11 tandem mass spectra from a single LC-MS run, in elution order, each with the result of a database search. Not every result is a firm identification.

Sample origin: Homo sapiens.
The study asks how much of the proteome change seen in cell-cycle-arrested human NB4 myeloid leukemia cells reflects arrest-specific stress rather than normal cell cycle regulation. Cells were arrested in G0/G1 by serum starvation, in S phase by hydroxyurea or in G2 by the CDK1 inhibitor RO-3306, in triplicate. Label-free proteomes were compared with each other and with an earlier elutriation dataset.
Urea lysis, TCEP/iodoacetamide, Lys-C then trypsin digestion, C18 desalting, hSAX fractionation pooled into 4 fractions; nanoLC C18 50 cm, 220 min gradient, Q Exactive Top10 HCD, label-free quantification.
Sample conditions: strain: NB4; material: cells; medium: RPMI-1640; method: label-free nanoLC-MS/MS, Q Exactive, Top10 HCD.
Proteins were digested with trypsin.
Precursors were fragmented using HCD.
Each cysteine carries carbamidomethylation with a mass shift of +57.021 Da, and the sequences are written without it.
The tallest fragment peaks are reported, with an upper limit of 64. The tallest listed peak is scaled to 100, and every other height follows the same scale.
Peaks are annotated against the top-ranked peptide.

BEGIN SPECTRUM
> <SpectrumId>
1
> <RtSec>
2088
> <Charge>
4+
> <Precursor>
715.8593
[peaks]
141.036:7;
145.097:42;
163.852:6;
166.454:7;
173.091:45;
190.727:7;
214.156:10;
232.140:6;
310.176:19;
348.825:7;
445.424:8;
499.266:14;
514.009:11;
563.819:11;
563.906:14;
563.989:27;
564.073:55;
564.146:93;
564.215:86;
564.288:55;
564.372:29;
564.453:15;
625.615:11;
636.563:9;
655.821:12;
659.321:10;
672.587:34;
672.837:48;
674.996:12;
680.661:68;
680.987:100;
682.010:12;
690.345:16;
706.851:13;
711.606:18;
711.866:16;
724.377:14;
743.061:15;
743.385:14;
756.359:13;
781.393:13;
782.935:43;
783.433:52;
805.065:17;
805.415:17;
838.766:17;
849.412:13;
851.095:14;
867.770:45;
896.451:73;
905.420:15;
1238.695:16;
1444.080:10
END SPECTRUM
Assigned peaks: y2 = 310.176; y10 = 1238.695; y13^2 = 782.935; y24^3 = 896.451; y24^4 = 672.587; y25^4 = 690.345; b2 = 173.091; a2 = 145.097; y24^4 iso1 = 672.837; y13^2 iso1 = 783.433
Peptide: TASSTADHSATQHPTQPHRPSQLIYK at M+1 (prob. 0.60) or none of these (prob. 0.40)

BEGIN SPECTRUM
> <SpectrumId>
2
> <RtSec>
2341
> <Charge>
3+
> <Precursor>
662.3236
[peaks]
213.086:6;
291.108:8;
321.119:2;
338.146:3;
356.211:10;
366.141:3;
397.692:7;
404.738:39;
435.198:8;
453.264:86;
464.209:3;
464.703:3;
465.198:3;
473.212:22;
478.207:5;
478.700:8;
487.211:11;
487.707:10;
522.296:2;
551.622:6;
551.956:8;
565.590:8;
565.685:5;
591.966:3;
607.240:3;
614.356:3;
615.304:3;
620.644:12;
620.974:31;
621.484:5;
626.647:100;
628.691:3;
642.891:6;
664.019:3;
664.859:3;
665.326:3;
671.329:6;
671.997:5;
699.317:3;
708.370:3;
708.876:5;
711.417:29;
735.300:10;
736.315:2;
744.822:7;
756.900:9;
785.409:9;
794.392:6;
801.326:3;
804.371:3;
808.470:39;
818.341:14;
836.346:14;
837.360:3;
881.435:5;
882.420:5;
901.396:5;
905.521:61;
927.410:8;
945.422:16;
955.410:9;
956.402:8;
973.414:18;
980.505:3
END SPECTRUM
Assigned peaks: y5 = 614.356; y6 = 711.417; y6^2 = 356.211; y7 = 808.470; y7^2 = 404.738; y8 = 905.521; y8^2 = 453.264; y12^2 = 664.859; y13^2 = 708.370; y14^2 = 756.900; y15^2 = 785.409; y13^2 iso1 = 708.876
Peptide: (+42.01)-QNMGPSGQTHPPPQTLPR (prob. 0.90)
Bond coverage: 8 of 17

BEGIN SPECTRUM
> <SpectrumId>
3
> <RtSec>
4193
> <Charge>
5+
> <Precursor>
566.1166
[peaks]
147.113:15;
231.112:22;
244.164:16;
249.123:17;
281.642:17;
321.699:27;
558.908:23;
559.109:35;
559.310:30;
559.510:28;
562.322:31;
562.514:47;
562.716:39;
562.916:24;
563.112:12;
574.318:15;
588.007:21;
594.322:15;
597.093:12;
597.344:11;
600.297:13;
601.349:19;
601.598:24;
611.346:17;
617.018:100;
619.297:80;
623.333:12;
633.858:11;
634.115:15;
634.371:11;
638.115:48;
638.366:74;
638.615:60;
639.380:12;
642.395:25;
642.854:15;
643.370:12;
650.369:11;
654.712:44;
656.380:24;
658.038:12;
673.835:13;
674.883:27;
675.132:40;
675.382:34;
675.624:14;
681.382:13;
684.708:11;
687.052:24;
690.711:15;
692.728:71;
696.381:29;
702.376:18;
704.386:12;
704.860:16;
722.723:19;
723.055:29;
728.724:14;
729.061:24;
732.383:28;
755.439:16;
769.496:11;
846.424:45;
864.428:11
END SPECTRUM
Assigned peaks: y1 = 147.113; y5 = 642.395; y5^2 = 321.699; y15^3 = 588.007; y16^3 = 617.018; y17^3 = 654.712; y18^3 = 692.728; b7 = 864.428; b18^3 = 690.711; b19^3 = 728.724; b4-H2O^2 = 281.642; b5-H2O = 619.297; b6-H2O = 732.383; b7-H2O = 846.424; a2 = 249.123; precursor-NH3^5 = 562.514; precursor-NH3^5 iso1 = 562.716; precursor-NH3^5 iso2 = 562.916; precursor-NH3^5 iso3 = 563.112; b19^3 iso1 = 729.061
Peptide: EFFRGLNISAVRLPREPSNPERLK at M+1 (prob. 0.90)
Bond coverage: 7 of 23

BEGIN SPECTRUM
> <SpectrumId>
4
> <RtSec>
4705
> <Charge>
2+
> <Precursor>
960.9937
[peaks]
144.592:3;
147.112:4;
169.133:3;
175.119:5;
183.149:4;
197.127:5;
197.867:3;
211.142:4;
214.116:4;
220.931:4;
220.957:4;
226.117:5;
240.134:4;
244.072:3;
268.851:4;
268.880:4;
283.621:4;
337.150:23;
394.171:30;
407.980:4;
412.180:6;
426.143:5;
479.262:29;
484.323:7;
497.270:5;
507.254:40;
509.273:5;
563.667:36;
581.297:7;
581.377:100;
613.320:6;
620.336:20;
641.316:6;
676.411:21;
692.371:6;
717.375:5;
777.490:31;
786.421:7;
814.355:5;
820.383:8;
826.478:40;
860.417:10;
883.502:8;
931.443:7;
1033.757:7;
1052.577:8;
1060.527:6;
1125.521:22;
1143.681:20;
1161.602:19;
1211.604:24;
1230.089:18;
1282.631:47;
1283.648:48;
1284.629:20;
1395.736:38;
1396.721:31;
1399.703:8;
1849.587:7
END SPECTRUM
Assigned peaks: y1 = 175.119; y4 = 484.323; y5 = 581.377; y7 = 777.490; y10 = 1211.604; y11 = 1282.631; y12 = 1395.736; b4 = 412.180; b3-H2O = 337.150; b4-H2O = 394.171; b5-H2O = 507.254; b6-H2O = 620.336; b7-NH3 = 692.371; int PV-CO = 169.133; int PL-CO = 183.149; int PV = 197.127; int PL = 211.142; int PQ = 226.117
Peptide: EPQGIIACCNPVPPLVR at M+1 (prob. 0.90)
Bond coverage: 8 of 16

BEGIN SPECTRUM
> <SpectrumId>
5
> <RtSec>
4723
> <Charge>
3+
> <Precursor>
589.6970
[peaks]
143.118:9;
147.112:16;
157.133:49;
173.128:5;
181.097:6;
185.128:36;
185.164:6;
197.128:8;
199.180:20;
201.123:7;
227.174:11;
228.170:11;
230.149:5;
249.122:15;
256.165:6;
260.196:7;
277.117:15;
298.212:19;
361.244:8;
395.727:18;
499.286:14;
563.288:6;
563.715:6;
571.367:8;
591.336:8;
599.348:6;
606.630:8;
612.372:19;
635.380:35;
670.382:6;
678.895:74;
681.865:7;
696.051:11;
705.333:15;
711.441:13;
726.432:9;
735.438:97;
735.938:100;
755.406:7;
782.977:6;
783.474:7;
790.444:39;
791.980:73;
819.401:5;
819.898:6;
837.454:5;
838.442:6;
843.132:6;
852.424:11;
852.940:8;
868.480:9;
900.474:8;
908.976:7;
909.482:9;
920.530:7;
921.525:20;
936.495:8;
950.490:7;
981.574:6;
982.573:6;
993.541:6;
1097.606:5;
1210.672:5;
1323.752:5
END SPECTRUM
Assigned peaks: y1 = 147.112; y2 = 260.196; y3 = 361.244; y11^2 = 635.380; y12^2 = 678.895; y13^2 = 735.438; y14^2 = 791.980; b2 = 185.128; b3 = 298.212; b9 = 981.574; y12-NH3^2 = 670.382; y13-H2O^2 = 726.432; y14-H2O^2 = 782.977; y14-NH3^2 = 783.474; a2 = 157.133; int LS-CO = 173.128; int LI-CO = 199.180; int LS = 201.123; int LI = 227.174; y13^2 iso1 = 735.938; b9 iso1 = 982.573
Peptide: ALILSPTRELALQTLK (prob. 0.99)
Bond coverage: 8 of 15

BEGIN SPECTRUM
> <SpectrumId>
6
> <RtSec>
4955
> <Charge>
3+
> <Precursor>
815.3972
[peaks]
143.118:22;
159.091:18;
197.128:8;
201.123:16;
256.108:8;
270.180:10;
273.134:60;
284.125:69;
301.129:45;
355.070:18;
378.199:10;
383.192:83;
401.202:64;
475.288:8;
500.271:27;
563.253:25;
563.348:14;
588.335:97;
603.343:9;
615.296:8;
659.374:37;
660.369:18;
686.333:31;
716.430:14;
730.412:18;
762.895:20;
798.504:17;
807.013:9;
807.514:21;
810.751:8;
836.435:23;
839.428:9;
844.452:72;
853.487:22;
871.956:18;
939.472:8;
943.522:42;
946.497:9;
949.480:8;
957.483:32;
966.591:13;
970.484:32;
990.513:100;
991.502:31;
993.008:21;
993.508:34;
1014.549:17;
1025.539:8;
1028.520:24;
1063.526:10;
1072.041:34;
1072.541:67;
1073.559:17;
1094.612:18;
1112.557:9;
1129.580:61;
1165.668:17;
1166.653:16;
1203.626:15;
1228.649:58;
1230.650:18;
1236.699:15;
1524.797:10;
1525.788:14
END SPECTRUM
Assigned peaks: y4 = 475.288; y5 = 603.343; y6 = 716.430; y7 = 853.487; y10 = 1165.668; y11 = 1236.699; y13 = 1524.797; y13^2 = 762.895; y14^2 = 836.435; y15^2 = 871.956; y17^2 = 957.483; y18^2 = 993.008; y19^2 = 1028.520; y20^2 = 1072.041; b2 = 301.129; y20-NH3^2 = 1063.526; a2 = 273.134; imm W = 159.091; y18^2 iso1 = 993.508; y20^2 iso1 = 1072.541; y13 iso1 = 1525.788
Peptide: NWSAAGNAFCQAAQLHLQLQSK at M+1 (prob. 0.60) or N(+0.98)WSAAGNAFCQAAQLHLQLQSK (prob. 0.20) or NWSAAGN(+0.98)AFCQAAQLHLQLQSK (prob. 0.10)

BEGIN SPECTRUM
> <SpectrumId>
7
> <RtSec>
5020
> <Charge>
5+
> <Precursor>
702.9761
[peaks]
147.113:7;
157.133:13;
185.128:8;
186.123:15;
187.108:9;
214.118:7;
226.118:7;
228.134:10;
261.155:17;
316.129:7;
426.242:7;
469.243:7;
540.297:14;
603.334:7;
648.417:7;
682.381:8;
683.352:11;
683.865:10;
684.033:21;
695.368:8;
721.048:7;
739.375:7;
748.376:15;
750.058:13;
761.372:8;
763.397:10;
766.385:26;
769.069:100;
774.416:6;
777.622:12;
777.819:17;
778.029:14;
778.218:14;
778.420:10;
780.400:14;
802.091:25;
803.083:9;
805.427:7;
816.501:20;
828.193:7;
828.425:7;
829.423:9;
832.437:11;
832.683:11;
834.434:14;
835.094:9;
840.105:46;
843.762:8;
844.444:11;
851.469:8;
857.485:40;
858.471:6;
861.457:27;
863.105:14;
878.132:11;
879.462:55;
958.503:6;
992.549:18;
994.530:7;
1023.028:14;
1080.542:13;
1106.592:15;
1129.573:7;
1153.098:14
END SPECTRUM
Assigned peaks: y1 = 147.113; y2 = 261.155; y9^2 = 540.297; y17^3 = 683.352; y18^3 = 721.048; y19^3 = 750.058; y20^2 = 1153.098; y20^3 = 769.069; y21^3 = 802.091; b2 = 185.128; b8 = 766.385; b9 = 879.462; b10 = 992.549; b11 = 1106.592; b12^2 = 603.334; b24^3 = 840.105; b8-H2O = 748.376; b9-H2O = 861.457; a2 = 157.133; a9 = 851.469; int NV-CO = 186.123; int VS = 187.108; int NV = 214.118; int IN = 228.134
Peptide: ALVSHNGSLINVGSLLQRAEQQDSGRLYLENK at M+1 (prob. 0.90)
Bond coverage: 13 of 31

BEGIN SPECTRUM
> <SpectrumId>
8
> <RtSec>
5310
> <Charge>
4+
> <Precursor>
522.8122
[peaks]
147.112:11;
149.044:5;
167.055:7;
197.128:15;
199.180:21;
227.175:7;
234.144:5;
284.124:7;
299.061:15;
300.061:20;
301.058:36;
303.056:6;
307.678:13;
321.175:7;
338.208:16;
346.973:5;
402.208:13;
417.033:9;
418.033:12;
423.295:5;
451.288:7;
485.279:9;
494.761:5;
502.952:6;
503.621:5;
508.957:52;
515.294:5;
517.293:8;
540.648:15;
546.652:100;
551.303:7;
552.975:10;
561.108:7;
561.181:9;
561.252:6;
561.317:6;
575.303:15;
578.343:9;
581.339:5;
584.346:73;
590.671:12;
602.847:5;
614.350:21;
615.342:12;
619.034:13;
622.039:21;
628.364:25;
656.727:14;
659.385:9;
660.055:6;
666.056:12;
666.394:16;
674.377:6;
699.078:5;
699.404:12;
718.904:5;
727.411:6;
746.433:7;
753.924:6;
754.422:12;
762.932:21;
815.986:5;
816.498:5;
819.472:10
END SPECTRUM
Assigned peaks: y1 = 147.112; y2 = 234.144; y3 = 321.175; y13^2 = 727.411; y13^3 = 485.279; y14^2 = 762.932; y14^3 = 508.957; y15^2 = 819.472; y15^3 = 546.652; y16^3 = 584.346; y17^3 = 622.039; b3 = 338.208; b4 = 451.288; b17^3 = 619.034; y6-H2O = 666.394; y13-NH3^2 = 718.904; y14-H2O^2 = 753.924; y14-NH3^2 = 754.422; a2 = 197.128; a4 = 423.295; int LL-CO = 199.180; int LL = 227.175
Peptide: (-17.03)-QLLLIAGLTRERGLLHSSK (prob. 0.90)
Bond coverage: 8 of 18

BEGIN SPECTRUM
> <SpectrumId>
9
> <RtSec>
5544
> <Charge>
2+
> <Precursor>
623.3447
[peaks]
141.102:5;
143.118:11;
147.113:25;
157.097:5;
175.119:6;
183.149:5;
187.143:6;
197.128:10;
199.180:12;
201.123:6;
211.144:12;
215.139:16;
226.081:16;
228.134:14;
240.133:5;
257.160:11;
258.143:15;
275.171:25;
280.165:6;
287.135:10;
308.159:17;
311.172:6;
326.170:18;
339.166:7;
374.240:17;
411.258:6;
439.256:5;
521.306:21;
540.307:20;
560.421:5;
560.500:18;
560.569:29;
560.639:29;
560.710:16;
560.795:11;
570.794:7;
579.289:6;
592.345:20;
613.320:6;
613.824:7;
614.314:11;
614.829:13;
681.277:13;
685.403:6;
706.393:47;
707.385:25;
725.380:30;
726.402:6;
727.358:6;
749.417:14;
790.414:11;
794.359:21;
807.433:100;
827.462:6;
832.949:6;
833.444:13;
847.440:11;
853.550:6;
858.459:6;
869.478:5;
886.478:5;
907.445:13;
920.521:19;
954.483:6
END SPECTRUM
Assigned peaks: y1 = 147.113; y2 = 275.171; y3 = 374.240; y4 = 521.306; y5 = 592.345; y6 = 706.393; y7 = 807.433; y8 = 920.521; b3 = 326.170; b4 = 439.256; b5 = 540.307; b7 = 725.380; y2-H2O = 257.160; y2-NH3 = 258.143; y7-NH3 = 790.414; b3-H2O = 308.159; b9-NH3 = 954.483; a4 = 411.258; precursor-NH3^2 = 614.829; int TL-CO = 187.143; int TL-H2O = 197.128; int TL = 215.139; int VQ = 228.134; int TNA = 287.135
Peptide: (-17.03)-QTLLTNAFVQK (prob. 0.99)
Bond coverage: 8 of 10

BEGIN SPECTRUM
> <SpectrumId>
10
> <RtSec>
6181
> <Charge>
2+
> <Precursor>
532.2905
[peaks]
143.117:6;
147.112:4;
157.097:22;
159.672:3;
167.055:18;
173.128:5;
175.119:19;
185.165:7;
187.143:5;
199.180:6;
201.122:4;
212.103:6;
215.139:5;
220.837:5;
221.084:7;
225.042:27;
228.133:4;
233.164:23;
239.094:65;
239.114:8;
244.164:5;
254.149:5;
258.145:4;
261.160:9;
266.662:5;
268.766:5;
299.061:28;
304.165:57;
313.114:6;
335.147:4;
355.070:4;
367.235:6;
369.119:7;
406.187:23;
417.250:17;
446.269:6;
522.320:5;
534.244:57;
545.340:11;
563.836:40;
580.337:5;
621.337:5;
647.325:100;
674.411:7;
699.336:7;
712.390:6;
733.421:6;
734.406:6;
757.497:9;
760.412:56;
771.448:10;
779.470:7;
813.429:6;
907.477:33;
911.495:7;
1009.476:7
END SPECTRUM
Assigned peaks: y1 = 175.119; y2 = 335.147; y3 = 406.187; y4 = 534.244; y5 = 647.325; y6 = 760.412; y7 = 907.477; b1 = 157.097; b2 = 304.165; b3 = 417.250; int FI-CO = 233.164; int FI = 261.160
Peptide: (+43.01)-IFIIQACR (prob. 0.70) or (+43.01)-LFIIQACR (prob. 0.30)
The sequence fits with Ile and with Leu.

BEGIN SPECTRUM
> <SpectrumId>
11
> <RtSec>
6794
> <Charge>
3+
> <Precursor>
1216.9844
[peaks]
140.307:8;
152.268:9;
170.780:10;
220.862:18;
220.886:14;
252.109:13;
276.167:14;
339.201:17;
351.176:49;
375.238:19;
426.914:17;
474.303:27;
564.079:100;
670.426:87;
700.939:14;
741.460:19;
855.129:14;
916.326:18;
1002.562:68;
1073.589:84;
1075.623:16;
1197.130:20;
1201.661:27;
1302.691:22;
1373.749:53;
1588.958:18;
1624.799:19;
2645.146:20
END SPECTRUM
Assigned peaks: y2 = 276.167; y3 = 375.238; y4 = 474.303; y6 = 670.426; y7 = 741.460; y10 = 1002.562; y11 = 1073.589; y12 = 1201.661; y13 = 1302.691; y14 = 1373.749; b2 = 252.109; b3 = 351.176; b16 = 1624.799; int PLQ = 339.201
Peptide: (+43.01)-HAVPTNSLAGNAYALTSPLQLLATQASSSAPVVVTR (prob. 0.90)
Bond coverage: 13 of 35